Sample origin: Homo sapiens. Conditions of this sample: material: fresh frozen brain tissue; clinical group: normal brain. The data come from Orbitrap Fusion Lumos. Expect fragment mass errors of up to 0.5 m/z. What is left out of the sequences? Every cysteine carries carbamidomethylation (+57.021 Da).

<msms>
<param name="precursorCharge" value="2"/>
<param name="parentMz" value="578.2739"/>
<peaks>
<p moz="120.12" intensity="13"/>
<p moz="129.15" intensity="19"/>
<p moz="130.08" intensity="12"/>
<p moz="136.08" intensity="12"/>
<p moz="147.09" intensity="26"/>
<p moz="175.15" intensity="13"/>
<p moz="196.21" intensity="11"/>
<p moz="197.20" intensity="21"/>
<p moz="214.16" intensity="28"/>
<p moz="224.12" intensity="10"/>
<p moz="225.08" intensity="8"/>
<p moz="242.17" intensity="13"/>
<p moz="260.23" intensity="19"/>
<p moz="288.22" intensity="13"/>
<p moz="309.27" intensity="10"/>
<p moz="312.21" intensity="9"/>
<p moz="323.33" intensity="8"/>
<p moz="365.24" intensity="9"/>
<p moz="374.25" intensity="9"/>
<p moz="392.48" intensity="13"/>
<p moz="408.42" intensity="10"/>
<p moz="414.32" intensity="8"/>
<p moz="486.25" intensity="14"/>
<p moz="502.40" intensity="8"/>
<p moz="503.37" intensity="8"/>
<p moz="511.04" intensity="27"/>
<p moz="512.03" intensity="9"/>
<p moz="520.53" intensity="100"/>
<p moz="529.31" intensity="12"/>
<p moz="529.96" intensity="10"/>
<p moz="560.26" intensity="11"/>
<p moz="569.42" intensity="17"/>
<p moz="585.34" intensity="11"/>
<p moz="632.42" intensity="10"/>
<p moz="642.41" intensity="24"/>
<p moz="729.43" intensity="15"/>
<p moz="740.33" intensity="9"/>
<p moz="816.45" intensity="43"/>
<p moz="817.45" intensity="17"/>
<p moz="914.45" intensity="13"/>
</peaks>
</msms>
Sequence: not identified
Precursor neutral mass: 1154.533 Da